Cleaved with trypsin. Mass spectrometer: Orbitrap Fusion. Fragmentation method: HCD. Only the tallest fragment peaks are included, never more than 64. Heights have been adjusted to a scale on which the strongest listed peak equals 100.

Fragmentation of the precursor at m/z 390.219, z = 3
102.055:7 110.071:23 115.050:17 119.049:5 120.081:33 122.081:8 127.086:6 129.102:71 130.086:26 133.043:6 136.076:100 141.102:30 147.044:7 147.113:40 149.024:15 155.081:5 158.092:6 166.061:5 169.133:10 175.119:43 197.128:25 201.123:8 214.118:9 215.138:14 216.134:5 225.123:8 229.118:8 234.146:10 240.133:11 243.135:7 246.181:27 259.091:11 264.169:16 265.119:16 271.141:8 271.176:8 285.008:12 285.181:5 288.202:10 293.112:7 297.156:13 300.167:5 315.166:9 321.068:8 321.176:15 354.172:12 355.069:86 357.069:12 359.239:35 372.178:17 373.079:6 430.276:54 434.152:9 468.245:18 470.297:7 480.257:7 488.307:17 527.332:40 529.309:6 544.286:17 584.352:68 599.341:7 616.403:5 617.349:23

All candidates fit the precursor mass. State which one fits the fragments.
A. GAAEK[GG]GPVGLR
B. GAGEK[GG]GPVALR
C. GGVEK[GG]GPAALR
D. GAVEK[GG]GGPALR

Option C, GGVEK[GG]GPAALR. Tally of matched b and y ions: 3 for A, 3 for B, 9 for C and 4 for D.

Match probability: 99%
Marked peaks: imm. E = 102.055; b2 = 115.050; y1-NH3 = 158.092; y1 = 175.119; b3 = 214.118; PAA internal = 240.133; y5 2+ = 264.169; y2-NH3 = 271.176; y2 = 288.202; GPAA internal = 297.156; y3 = 359.239; y4 = 430.276; y5 = 527.332; y6 = 584.352